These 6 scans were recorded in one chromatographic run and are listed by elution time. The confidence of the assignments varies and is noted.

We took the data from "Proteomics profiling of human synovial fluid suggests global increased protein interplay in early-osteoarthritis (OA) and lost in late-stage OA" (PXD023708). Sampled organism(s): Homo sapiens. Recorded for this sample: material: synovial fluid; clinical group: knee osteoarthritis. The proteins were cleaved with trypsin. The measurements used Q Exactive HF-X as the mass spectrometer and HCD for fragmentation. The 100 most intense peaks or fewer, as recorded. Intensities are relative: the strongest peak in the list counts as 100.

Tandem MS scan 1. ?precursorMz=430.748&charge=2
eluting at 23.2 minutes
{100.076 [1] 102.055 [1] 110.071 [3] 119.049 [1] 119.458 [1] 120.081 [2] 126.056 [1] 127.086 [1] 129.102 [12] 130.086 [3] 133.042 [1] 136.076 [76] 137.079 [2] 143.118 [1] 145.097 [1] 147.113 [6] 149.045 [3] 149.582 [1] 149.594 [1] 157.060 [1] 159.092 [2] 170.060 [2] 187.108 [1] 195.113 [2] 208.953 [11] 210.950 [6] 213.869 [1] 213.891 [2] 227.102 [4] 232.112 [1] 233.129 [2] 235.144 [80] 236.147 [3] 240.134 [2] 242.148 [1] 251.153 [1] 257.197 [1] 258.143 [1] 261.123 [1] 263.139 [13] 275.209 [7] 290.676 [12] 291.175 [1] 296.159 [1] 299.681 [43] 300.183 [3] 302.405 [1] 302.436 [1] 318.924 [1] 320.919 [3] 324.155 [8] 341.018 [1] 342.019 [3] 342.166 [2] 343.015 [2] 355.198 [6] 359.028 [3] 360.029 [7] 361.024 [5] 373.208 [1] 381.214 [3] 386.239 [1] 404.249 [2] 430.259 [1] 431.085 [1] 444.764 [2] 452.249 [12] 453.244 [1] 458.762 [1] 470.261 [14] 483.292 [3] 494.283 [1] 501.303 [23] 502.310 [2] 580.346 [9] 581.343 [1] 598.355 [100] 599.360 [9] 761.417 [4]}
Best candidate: VYPPEKK
Posterior probability: 99%
Lower-ranked matches: n/a
Fragment ions:
102.055: imm(E)
129.102: y1-H2O
130.086: y1-NH3
136.076: imm(Y)
137.079: imm(Y) isotope
147.113: y1
195.113: internal PP
227.102: internal PE
233.129: internal YP-CO
235.144: a2
236.147: a2 isotope
240.134: internal EK-H2O
242.148: y4-H2O²⁺
251.153: y4²⁺
257.197: y2-H2O
258.143: internal EK
261.123: internal YP
263.139: b2
275.209: y2
290.676: y5-H2O²⁺
291.175: y5-H2O²⁺ isotope
299.681: y5²⁺
300.183: y5²⁺ isotope
324.155: internal PPE
355.198: internal PEK
381.214: y6²⁺
386.239: y3-H2O
404.249: y3
452.249: internal PPEK
483.292: y4-H2O
501.303: y4
502.310: y4 isotope
580.346: y5-H2O
598.355: y5
599.360: y5 isotope
761.417: y6

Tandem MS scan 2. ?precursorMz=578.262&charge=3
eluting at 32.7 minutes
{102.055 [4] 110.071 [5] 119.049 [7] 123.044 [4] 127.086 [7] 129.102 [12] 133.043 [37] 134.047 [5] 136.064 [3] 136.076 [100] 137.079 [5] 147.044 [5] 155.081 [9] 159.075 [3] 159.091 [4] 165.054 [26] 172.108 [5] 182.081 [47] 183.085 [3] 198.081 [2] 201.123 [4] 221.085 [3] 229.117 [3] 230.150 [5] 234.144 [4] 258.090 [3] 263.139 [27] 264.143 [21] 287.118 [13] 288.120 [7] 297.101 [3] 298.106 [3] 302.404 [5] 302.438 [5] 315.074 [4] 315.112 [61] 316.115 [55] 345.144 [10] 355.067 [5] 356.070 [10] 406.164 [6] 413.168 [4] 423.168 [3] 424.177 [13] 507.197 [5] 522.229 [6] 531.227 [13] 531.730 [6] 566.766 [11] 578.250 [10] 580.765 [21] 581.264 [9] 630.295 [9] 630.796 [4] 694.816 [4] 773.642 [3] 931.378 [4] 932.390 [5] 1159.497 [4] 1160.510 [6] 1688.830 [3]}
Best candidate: TKEEYGHSEVVEYY
Posterior probability: 90%
Lower-ranked matches: n/a
Fragment ions:
102.055: imm(E)
110.071: imm(H)
136.076: imm(Y)
137.079: imm(Y) isotope
182.081: y1
183.085: y1 isotope
230.150: b2
345.144: y2
522.229: b9-H2O²⁺
531.227: b9²⁺
531.730: b9²⁺ isotope
580.765: b10²⁺
581.264: b10²⁺ isotope
630.295: b11²⁺
630.796: b11²⁺ isotope
694.816: b12²⁺
932.390: b8
1160.510: b10

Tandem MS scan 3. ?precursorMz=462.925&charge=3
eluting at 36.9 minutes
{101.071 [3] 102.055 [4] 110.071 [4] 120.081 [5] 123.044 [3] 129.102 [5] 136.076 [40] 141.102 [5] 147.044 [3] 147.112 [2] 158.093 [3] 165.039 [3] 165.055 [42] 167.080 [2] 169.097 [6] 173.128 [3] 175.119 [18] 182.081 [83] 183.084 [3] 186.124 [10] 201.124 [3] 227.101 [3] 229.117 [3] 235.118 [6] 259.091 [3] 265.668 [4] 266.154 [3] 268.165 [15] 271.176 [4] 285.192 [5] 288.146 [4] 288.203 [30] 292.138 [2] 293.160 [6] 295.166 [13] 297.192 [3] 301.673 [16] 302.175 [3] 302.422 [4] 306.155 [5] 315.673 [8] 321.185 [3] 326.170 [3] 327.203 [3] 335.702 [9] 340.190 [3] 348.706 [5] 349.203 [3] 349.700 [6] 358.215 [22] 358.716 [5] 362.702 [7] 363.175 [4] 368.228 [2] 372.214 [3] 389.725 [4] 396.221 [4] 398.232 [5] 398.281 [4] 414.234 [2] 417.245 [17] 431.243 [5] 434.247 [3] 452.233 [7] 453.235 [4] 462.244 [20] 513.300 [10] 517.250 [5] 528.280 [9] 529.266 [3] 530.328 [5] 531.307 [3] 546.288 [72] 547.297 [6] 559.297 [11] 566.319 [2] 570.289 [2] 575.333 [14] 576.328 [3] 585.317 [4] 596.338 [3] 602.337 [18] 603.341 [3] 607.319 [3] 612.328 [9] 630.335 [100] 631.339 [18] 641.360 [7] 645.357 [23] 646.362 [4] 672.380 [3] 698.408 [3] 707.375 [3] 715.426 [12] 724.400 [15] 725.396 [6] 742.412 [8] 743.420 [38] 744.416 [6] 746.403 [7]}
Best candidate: VK(+57.02)IDQTVEELR
Posterior probability: 70%
Lower-ranked matches: none of these 30%
Fragment ions:
101.071: imm(Q)
102.055: imm(E)
158.093: y1-NH3
175.119: y1
268.165: b2-NH3
271.176: y2-NH3
285.192: b2
288.203: y2
321.185: b5²⁺
362.702: b6-H2O²⁺
398.281: b3
414.234: internal K(+57.02)ID
417.245: y3
513.300: b4
528.280: y4-H2O
529.266: y4-NH3
546.288: y4
547.297: y4 isotope
641.360: b5
645.357: y5
646.362: y5 isotope
724.400: b6-H2O
742.412: b6
746.403: y6

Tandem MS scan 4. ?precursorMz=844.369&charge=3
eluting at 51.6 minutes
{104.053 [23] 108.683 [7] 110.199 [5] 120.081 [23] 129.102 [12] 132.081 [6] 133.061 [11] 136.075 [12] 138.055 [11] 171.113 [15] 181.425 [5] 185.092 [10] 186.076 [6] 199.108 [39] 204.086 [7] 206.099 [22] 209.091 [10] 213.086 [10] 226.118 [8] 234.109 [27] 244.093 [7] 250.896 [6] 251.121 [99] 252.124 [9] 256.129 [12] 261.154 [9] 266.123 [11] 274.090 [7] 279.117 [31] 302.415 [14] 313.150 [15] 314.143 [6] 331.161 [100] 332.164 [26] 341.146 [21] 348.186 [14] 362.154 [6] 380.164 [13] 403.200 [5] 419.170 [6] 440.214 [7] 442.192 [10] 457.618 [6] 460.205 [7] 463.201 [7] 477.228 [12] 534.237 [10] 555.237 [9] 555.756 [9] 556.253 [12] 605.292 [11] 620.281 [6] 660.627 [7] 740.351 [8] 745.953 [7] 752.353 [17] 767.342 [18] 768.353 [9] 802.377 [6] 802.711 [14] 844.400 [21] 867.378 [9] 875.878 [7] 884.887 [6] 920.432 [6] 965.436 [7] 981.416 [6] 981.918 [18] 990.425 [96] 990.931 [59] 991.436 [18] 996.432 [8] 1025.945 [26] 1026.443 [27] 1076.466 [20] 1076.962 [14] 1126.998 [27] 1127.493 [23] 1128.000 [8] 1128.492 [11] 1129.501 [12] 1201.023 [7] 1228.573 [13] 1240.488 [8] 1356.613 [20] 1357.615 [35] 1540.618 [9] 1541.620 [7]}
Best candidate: MFTTAPDQVDK(+57.02)EDEDFQESNK
Posterior probability: 65%
Lower-ranked matches: MFTTAPDQVD(+57.02)KEDEDFQESNK 5%; none of these 30%
Fragment ions for the first candidate:
104.053: imm(M)
120.081: imm(F)
129.102: y1-H2O
185.092: internal PD-CO
213.086: internal PD
244.093: internal DQ
251.121: a2
252.124: a2 isotope
261.154: y2
279.117: b2
331.161: y3-NH3
332.164: y3-NH3 isotope
341.146: internal PDQ
348.186: y3
362.154: b3-H2O
380.164: b3
440.214: internal PDQV
460.205: y4-NH3
463.201: b4-H2O
477.228: y4
534.237: b5-H2O
555.237: internal PDQVD
605.292: y5
740.351: internal PDQVDK(+57.02)
752.353: y6
867.378: y7
875.878: y14-NH3²⁺
981.416: y16-H2O²⁺
981.918: y16-NH3²⁺
990.425: y16²⁺
990.931: y16²⁺ isotope
991.436: y16²⁺ 2nd isotope
996.432: y8
1025.945: y17²⁺
1026.443: y17²⁺ isotope
1076.466: y18²⁺
1076.962: y18²⁺ isotope
1126.998: y19²⁺
1127.493: y19²⁺ isotope
1128.000: y19²⁺ 2nd isotope
1128.492: y19²⁺ 3rd isotope
1240.488: y10
1540.618: y12
1541.620: y12 isotope

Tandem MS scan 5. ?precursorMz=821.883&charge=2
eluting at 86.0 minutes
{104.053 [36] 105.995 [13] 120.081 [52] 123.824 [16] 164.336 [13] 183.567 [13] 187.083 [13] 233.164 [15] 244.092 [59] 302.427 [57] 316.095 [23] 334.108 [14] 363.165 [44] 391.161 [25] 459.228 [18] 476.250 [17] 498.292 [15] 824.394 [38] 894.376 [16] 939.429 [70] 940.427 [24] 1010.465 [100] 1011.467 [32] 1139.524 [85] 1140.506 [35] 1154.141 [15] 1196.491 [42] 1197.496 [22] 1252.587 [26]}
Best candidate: AGDFLEAN(+0.98)YMNLQR
Posterior probability: 85%
Lower-ranked matches: none of these 15%
Fragment ions:
104.053: imm(M)
120.081: imm(F)
244.092: b3
363.165: a4
391.161: b4
824.394: y6
939.429: y7
940.427: y7 isotope
1010.465: y8
1011.467: y8 isotope
1139.524: y9
1252.587: y10

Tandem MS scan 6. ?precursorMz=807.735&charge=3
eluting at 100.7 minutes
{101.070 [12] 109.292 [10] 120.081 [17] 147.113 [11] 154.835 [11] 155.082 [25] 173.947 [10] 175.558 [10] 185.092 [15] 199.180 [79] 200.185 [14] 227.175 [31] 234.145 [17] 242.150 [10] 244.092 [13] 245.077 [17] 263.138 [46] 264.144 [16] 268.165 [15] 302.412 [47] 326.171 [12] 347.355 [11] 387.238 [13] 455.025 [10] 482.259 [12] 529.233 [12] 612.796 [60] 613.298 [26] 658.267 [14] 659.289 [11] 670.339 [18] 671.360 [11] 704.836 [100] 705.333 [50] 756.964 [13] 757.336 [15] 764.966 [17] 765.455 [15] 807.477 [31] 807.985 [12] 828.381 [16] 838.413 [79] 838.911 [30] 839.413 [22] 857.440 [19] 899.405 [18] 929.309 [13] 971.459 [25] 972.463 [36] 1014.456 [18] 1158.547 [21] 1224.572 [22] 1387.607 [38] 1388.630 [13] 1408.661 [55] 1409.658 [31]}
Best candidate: LLQDEFPGIPSPLDAAVEC(+57.02)H(+57.02)R
Posterior probability: 70%
Lower-ranked matches: none of these 30%
Fragment ions:
101.070: imm(Q)
120.081: imm(F)
155.082: internal PG
185.092: internal PS
199.180: a2
200.185: a2 isotope
227.175: b2
242.150: internal LQ
244.092: internal QD
245.077: internal DE
268.165: internal PGI
326.171: internal PLD
529.233: y3
612.796: y10²⁺
613.298: y10²⁺ isotope
658.267: y4
704.836: y12²⁺
705.333: y12²⁺ isotope
757.336: y5
828.381: y6
838.413: y15²⁺
838.911: y15²⁺ isotope
839.413: y15²⁺ 2nd isotope
899.405: y7
1014.456: y8
1224.572: y10
1408.661: y12
1409.658: y12 isotope